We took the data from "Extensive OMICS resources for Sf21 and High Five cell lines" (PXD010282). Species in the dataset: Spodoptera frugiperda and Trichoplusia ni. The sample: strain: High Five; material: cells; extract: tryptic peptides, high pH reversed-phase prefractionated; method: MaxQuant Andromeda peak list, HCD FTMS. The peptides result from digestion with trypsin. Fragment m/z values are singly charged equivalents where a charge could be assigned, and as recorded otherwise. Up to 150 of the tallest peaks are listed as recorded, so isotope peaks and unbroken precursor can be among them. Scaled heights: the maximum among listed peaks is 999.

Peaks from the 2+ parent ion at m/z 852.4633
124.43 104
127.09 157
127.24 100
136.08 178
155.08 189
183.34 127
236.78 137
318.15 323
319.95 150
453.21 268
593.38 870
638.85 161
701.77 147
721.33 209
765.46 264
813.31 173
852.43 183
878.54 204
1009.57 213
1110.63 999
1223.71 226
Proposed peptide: GPYYLTMLATPHLVK
Match confidence: near certain
Chemical formula: C81H126N18O20S
Error: +0.2 ppm
Matched intensity: 67%
Protein match: Uncharacterized protein LOC113500651 (LOC113500651, A0A7E5WA12)
Residues: 118-132
Species: Trichoplusia ni
Measured neutral mass: 1702.912 Da
Peaks accounted for: y10 at 1110.63 | y5 at 593.38 | b3 at 318.15 | y7 at 765.46 | y11 at 1223.71 | y9 at 1009.57 | y8 at 878.54 | b2 at 155.08 | Y immonium at 136.08 | a2 at 127.09